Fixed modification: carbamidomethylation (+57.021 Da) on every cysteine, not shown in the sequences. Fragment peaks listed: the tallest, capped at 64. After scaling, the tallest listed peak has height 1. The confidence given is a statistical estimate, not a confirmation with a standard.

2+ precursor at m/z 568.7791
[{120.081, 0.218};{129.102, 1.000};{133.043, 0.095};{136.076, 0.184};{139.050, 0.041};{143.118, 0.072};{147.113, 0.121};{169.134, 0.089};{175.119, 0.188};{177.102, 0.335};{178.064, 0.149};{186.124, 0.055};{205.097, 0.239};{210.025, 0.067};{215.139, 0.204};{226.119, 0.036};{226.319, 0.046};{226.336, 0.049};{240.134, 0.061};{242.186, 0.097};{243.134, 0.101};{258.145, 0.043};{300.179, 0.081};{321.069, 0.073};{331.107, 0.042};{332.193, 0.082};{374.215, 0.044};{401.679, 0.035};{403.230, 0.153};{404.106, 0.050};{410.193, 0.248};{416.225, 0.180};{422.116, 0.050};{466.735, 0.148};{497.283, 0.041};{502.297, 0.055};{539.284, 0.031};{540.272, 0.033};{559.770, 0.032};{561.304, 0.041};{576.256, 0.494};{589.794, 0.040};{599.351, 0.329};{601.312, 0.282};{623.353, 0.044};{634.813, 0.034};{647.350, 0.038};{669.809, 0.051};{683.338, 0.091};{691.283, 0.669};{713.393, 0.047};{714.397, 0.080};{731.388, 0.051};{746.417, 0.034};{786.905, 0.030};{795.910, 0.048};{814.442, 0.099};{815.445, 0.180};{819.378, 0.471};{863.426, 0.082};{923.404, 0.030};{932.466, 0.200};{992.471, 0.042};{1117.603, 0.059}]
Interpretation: GFLKDCPSGR
Conf.: near certain
Elemental formula: C48H77N15O15S; Theoretical neutral mass: 1135.5444 Da; Mass error: -0.7 ppm; Explained intensity: 44%; Bond coverage: 7 of 9; Neutral mass: 1135.544 Da
Peak annotations:
120.081  Imm-F
133.043  Imm-C(cam)
175.119  y1
177.102  a2
205.097  b2
242.186  internal LK
401.679  y7-NH3^2
410.193  y7^2
416.225  y4
466.735  y8^2
540.272  y9^2
559.770  precursor-H2O^2
561.304  b5
576.256  y5
691.283  y6
819.378  y7
932.466  y8
Another precursor seems to contribute: IESEKGKDAFPVAGQK, charge 3, m/z 568.64; its peaks: y1 147.113, b2 243.134, y3 332.193, y4 403.230, y5 502.297, y6 599.351, y7 746.417, y11 1117.603

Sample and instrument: The sample was obtained from Rattus norvegicus. Sample conditions: strain: Brown Norway; material: visual cortex; treatment: orchiectomy. The peptides come from proteins digested with trypsin. MS/MS acquired on Orbitrap Exploris 480.